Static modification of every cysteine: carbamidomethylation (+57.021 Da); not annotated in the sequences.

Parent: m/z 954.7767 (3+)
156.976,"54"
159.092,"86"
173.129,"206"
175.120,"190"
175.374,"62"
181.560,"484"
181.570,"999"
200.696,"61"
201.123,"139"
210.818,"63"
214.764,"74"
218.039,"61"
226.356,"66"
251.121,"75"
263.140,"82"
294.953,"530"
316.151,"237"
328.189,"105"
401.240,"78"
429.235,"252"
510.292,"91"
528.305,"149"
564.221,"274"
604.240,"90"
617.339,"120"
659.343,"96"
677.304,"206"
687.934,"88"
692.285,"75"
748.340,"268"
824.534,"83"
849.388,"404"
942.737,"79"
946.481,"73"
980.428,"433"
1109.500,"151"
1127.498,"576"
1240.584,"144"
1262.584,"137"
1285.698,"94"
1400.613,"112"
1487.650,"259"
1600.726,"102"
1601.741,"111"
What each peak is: y1 175.120, y4 564.221, y5 677.304, y6 748.340, y7 849.388, y8 980.428, y9 1127.498, y10 1240.584, y11 1400.613, y12 1487.650, y13 1600.726, b2 201.123, b3 316.151, b4 429.235, b5 528.305, b6 659.343, b11 1262.584, b5-H2O 510.292, a2 173.129, a4 401.240, int(VDL) 328.189, y13 13C 1601.741
Likeliest peptide: TVDLVMSCGEK[Acetyl]LSCLFMTALCNDR (0.99)
Calculated monoisotopic mass: 2861.2890 Da
Error: +6.7 ppm
Matched intensity: 56%
Bonds covered: 16 of 23
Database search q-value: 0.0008
Protein's organism: Saccharomyces cerevisiae
Measured neutral mass: 2861.308 Da

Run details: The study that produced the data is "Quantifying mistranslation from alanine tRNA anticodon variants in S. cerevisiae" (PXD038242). organism=Saccharomyces cerevisiae. Experimental condition: material: cells; medium: medium lacking leucine and uracil. Enzyme: trypsin. Data were collected with HCD fragmentation on Orbitrap Eclipse.